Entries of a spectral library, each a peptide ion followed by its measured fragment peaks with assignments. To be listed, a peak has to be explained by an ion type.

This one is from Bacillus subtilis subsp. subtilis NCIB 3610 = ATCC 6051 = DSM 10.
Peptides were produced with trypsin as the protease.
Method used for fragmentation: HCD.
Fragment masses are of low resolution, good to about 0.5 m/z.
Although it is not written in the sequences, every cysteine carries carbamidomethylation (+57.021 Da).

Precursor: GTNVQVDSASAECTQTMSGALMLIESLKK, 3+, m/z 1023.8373
245.11 17 a3
273.12 100 b3
275.19 31 y2
354.15 16 b4-H2O
355.12 19 b4-NH3
371.21 17 y3-NH3
372.20 88 b4
373.20 28 b4 13C
388.25 16 y3
475.27 45 y4
476.28 15 y4 13C
482.21 22 b5-H2O
483.19 55 b5-NH3
484.24 24 b5-NH3 13C
500.24 34 b5
581.24 18 b6-H2O
582.23 33 b6-NH3
599.26 36 b6
600.29 16 b6 13C
604.28 59 y5
605.31 27 y5 13C
717.36 40 y6
718.40 20 y6 13C
830.46 37 y7
831.36 21 y7 13C
961.45 30 y8
1074.51 17 y9
1178.69 19 y22²⁺
Estimated confidence: very high, 99%

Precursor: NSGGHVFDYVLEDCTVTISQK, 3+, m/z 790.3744
362.16 91 y3
363.12 16 y3 13C
453.17 21 b5
457.22 23 y4-H2O
539.00 25 b10²⁺
552.16 32 b6
576.17 62 y5
577.18 27 y5 13C
675.18 100 y6
676.28 20 y6 13C
814.29 46 b8
815.23 15 b8 13C
936.48 23 y8
977.29 81 b9
978.25 38 b9 13C
1004.45 88 b18²⁺
1051.48 45 y9
1076.50 86 b10
1077.69 30 b10 13C
1180.46 34 y10
1189.42 18 b11
Estimated confidence: very high, 99%

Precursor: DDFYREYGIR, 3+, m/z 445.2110
203.03 12 a2
231.12 17 b2
288.15 4 y2
345.20 15 y3
397.41 21 y6²⁺
478.91 70 y7²⁺
508.24 7 y4
552.43 100 y8²⁺
609.71 10 y9²⁺
Estimated confidence: very high, 99%